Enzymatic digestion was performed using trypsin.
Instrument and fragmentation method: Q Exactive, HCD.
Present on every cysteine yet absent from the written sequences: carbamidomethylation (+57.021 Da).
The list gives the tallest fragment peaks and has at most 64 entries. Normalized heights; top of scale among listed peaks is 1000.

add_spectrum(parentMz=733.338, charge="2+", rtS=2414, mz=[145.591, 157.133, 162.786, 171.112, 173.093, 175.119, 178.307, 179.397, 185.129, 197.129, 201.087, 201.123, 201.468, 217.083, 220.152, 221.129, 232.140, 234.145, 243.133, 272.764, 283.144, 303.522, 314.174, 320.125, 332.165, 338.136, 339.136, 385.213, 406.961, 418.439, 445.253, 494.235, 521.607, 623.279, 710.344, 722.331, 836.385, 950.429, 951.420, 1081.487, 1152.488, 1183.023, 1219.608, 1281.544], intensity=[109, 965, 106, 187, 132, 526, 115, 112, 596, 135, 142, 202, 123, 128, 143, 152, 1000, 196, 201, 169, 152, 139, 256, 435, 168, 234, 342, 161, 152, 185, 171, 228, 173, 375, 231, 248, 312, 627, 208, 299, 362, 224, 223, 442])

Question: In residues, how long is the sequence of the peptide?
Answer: Number of residues: 13.

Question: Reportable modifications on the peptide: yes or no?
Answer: No, there is none to report.

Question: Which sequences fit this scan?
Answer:
1) AIEAMNNVEFDGR: 99%

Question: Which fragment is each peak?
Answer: 157.133 [a2]; 173.093 [internal EA-CO]; 175.119 [y1]; 185.129 [b2]; 201.087 [internal EA]; 232.140 [y2]; 243.133 [internal IE]; 314.174 [b3]; 320.125 [internal FDG]; 385.213 [b4]; 494.235 [y4]; 623.279 [y5]; 836.385 [y7]; 950.429 [y8]; 1081.487 [y9]; 1152.488 [y10]; 1281.544 [y11]